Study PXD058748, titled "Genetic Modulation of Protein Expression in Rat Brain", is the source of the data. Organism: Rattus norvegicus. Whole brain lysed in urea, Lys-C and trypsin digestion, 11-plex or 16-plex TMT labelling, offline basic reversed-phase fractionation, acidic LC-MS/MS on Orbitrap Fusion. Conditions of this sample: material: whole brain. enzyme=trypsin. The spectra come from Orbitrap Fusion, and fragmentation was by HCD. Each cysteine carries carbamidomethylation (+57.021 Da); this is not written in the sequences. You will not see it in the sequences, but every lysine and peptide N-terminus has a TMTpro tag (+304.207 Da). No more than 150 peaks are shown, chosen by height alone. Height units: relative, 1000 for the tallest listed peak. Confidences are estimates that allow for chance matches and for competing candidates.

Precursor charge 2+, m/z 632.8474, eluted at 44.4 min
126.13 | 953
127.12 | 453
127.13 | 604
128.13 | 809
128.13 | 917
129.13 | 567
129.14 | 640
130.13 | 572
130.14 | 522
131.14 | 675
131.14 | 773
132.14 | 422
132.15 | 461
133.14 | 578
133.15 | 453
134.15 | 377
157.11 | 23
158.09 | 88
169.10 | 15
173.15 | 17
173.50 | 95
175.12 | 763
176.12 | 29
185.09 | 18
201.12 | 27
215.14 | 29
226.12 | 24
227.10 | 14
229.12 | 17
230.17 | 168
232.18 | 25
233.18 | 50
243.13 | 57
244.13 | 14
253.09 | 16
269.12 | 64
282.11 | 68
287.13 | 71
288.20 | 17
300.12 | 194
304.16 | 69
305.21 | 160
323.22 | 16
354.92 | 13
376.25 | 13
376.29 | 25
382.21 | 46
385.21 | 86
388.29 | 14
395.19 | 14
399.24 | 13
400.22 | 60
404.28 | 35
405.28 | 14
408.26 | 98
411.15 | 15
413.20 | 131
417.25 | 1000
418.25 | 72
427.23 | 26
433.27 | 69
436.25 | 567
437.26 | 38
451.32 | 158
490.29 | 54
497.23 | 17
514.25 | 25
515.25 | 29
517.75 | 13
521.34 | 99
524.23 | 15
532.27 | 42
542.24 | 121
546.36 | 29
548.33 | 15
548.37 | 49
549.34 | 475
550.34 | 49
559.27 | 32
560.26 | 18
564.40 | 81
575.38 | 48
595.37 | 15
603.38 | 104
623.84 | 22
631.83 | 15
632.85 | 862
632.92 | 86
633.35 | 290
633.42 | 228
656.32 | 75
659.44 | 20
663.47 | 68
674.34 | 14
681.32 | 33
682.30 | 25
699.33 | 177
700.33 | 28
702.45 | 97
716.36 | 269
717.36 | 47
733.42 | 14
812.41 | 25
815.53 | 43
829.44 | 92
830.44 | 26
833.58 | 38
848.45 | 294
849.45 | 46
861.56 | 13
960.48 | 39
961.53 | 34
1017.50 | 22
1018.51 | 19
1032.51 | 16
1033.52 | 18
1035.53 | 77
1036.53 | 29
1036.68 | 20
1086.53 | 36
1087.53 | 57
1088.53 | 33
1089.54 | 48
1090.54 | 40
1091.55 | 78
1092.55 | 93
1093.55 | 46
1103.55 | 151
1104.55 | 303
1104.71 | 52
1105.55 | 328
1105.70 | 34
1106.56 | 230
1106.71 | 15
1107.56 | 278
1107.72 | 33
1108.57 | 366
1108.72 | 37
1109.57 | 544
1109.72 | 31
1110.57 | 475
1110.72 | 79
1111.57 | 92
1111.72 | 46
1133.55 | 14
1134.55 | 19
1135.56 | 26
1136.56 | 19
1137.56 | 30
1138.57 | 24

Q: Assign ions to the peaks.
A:
126.13: tag reporter
127.12: tag reporter
127.13: tag reporter
128.13: tag reporter
128.13: tag reporter
129.13: tag reporter
129.14: tag reporter
130.13: tag reporter
130.14: tag reporter
131.14: tag reporter
131.14: tag reporter
132.14: tag reporter
132.15: tag reporter
133.14: tag reporter
133.15: tag reporter
134.15: tag reporter
157.11: y1-H2O
158.09: y1-NH3
175.12: y1
176.12: y1 isotope
185.09: internal-PS
201.12: internal-DL-CO
215.14: internal-LE-CO
229.12: internal-DL
243.13: internal-LE
282.11: internal-PSD-H2O
287.13: y2-NH3
300.12: internal-PSD
304.16: y2
305.21: intact tag
399.24: y3-H2O
400.22: y3-NH3
408.26: a1
413.20: internal-IPSD
417.25: y3
418.25: y3 isotope
436.25: b1
437.26: b1 isotope
515.25: y4-NH3
521.34: a2
532.27: y4
542.24: internal-PSDLE
549.34: b2
550.34: b2 isotope
623.84: prec-H2O 2+
632.85: prec 2+
633.35: prec 2+ isotope
699.33: y6-NH3
700.33: y6-NH3 isotope
716.36: y6
717.36: y6 isotope
733.42: b4
812.41: y7-NH3
829.44: y7
830.44: y7 isotope
848.45: b5
849.45: b5 isotope
961.53: b6

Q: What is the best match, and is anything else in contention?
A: MIPSDLER
Posterior probability: 99%